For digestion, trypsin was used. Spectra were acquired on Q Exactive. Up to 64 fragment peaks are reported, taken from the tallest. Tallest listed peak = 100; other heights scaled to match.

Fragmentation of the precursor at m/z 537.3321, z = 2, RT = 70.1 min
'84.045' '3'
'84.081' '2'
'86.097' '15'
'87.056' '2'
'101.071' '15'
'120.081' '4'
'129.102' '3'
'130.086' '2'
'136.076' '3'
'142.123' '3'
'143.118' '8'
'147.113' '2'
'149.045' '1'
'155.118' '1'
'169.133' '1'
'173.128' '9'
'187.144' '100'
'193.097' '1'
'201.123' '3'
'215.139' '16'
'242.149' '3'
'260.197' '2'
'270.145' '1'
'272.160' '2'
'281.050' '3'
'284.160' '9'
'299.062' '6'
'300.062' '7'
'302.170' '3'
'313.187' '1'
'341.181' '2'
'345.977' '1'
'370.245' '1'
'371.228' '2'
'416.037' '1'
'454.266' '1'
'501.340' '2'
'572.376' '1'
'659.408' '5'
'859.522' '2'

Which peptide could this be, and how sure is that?
TLSISALQLK [confident]

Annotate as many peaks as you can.
  147.113 y1
  260.197 y2
  501.340 y4
  572.376 y5
  659.408 y6
  859.522 y8
  215.139 b2
  302.170 b3
  129.102 y1-18
  130.086 y1-17
  370.245 y3-18
  371.228 y3-17
  284.160 b3-18
  187.144 a2
  173.128 internal LS-28
  201.123 internal LS
  242.149 internal LQ
  272.160 internal ISA
  313.187 internal ALQ
  84.045 immonium Q-17
  84.081 immonium K-17
  86.097 immonium L/I
  101.071 immonium Q

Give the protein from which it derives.
Cobalamin biosynthesis bifunctional protein CbiET (cbiET, O87694), residues 233 to 242; it is shared, with other genes numbering 5.

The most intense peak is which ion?
m/z 187.144 is identified as a2, representing the first 2 residues (TL), charge 1+, minus CO.

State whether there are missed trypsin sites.
No missed cleavages.